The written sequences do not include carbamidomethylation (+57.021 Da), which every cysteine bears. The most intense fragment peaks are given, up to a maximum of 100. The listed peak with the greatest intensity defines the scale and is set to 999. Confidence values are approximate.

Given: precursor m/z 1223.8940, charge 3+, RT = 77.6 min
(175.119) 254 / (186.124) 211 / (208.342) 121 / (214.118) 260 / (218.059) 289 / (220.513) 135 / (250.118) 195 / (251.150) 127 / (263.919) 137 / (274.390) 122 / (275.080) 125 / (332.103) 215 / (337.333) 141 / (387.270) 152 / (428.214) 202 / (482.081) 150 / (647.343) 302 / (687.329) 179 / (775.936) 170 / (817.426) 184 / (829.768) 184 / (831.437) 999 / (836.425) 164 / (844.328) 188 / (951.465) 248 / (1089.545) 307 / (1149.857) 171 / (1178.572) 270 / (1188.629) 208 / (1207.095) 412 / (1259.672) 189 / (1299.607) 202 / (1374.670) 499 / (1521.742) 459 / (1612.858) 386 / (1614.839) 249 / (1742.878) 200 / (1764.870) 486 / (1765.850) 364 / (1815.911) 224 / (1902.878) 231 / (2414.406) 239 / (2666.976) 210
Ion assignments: y1 at 175.119, y3 at 387.270, y7 at 831.437, y13 at 1374.670, y14 at 1521.742, y17 at 1764.870, y18^2+ at 951.465, y25^2+ at 1299.607, b2 at 218.059, b3 at 332.103, b7 at 844.328
Ranking:
- GCNYYSVEVWGPGADLHSGVFGGTAQEPMTDLVR: 90%
Calculated monoisotopic mass: 3668.6664 Da | Precursor error: -1.7 ppm | Intensity explained: 37% | Cleavages seen: 11 of 33 | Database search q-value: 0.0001 | Protein's organism: Madurella mycetomatis | Observed mass: 3668.660 Da

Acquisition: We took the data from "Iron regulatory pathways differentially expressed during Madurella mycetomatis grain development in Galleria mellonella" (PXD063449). The sample was obtained from Madurella mycetomatis. The sample: strain: MM55; material: mycelia; treatment: iron limitation; time: 7 days; medium: iron-deplete yeast nitrogen base with glucose and glutamine, pH 6.5; extract: SDS lysate, FASP tryptic digest. Digestion of the proteins employed trypsin. Instrument and fragmentation method: Q Exactive, HCD.